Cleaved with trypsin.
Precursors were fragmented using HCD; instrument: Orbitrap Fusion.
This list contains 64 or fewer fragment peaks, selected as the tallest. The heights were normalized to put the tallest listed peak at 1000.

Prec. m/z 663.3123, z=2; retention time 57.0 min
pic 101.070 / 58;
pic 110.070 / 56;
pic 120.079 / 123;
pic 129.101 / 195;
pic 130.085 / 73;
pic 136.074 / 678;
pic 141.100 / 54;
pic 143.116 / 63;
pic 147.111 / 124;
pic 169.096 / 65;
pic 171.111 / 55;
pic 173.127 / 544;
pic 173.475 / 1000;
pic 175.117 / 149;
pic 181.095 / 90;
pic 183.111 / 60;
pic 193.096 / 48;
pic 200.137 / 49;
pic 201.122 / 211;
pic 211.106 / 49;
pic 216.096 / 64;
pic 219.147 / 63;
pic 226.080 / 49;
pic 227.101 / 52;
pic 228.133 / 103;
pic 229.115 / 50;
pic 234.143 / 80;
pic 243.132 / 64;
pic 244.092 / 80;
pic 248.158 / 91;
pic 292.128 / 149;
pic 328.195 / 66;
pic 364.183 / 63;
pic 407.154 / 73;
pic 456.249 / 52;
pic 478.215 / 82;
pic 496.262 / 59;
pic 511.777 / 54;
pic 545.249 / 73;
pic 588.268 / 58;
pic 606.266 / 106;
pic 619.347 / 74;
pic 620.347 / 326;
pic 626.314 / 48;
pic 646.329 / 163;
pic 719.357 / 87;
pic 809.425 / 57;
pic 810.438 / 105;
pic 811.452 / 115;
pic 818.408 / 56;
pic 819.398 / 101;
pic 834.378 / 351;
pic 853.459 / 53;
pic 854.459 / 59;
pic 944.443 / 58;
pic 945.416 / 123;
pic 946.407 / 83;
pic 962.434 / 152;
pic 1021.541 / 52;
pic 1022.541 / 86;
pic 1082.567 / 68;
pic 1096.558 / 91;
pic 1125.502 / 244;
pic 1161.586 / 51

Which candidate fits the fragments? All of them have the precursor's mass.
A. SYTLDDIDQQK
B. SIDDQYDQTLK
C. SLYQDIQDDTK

C fits best. Matched b and y ions: 1 for A, 3 for B and 10 for C.

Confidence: 0.99
Peaks accounted for: y1 (147.11) | y2 (248.16) | y4 (478.22) | y5 (606.27) | y6 (719.36) | y7 (834.38) | y8 (962.43) | y9 (1125.50) | b2 (201.12) | b3 (364.18) | y1-H2O (129.10) | y1-NH3 (130.09) | b2-H2O (183.11) | b8-H2O (945.42) | b8-NH3 (946.41) | a2 (173.13) | internal QD-CO (216.10) | internal DI (229.12) | internal QD (244.09) | internal YQ (292.13) | internal YQD (407.15) | Imm-Q (101.07) | Imm-Y (136.07)